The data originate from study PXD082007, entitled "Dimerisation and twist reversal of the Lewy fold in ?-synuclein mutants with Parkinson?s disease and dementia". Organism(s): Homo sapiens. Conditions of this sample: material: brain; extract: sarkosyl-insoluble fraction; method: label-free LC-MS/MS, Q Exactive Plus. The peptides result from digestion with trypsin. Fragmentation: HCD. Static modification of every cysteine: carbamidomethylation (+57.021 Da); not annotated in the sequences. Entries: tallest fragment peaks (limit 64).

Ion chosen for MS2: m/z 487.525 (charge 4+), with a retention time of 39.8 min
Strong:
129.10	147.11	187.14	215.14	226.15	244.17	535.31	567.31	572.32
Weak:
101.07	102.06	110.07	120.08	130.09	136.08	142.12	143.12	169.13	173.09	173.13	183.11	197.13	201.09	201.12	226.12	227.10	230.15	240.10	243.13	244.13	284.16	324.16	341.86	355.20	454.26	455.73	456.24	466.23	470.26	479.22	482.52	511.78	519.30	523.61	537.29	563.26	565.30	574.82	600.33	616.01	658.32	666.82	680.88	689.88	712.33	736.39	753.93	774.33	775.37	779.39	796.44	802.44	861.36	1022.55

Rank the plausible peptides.
TIEPKEVKPETKPPEPK (99%)

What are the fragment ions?
102.06: immonium E, 129.10: y1-H2O, 130.09: y1-NH3, 147.11: y1, 187.14: a2, 197.13: b2-H2O, 215.14: b2, 226.15: y2-H2O, 227.10: EP internal, 230.15: TK internal, 243.13: IE internal, 244.17: y2, 284.16: y5++, 324.16: PPE internal, 355.20: y3-H2O, 454.26: b8-H2O++, 456.24: KPET internal, 470.26: y4, 511.78: y9++, 535.31: y14+++, 567.31: y5, 616.01: y16+++, 680.88: y12-H2O++, 689.88: y12++, 753.93: y13++, 796.44: y7, 1022.55: y9

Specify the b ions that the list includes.
b2.

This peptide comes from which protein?
Gamma-aminobutyric acid receptor subunit alpha-1 (GABRA1, P14867), residues 394 to 410.

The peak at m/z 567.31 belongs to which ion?
It is y5 at m/z 567.31: the last 5 residues (PPEPK), charge 1+.